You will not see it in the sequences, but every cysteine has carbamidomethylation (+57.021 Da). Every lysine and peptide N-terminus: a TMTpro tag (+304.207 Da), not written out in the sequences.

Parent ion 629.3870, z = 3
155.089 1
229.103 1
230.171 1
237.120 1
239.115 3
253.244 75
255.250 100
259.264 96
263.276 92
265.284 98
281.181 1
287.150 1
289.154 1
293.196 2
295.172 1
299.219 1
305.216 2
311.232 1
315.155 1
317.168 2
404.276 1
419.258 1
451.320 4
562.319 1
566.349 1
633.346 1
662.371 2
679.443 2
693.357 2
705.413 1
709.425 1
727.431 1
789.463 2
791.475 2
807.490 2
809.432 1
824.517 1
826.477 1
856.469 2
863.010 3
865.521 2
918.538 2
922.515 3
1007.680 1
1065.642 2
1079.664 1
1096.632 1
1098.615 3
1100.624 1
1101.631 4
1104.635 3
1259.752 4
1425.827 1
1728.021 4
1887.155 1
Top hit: NIKDQLDK
Match confidence: 0.90
Other candidates: none
Molecular formula: C65[13C]21H147N15[15N]6O24
Calculated monoisotopic mass: 1885.1454 Da
Error: -3.3 ppm
Backbone bonds with an ion: 5 of 7
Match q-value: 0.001
Neutral mass: 1885.139 Da
Order not shown by the fragments: I2-K3, Q5-L6
Labelled peaks: y1 = 451.320, y2 = 566.349, y4 = 807.490, y5 = 922.515, b1 = 419.258, b4 = 1079.664, b7-H2O 2+ = 709.425, tag ion = 305.216

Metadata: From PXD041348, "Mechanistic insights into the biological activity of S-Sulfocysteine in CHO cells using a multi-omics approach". The origin of the sample is Cricetulus griseus. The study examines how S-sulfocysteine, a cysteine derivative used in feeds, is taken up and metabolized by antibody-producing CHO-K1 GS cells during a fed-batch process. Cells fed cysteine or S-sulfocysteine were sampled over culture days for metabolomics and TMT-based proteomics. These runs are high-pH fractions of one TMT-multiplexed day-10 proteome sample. Proteins were cut into peptides with trypsin. The measurements were made on timsTOF Pro.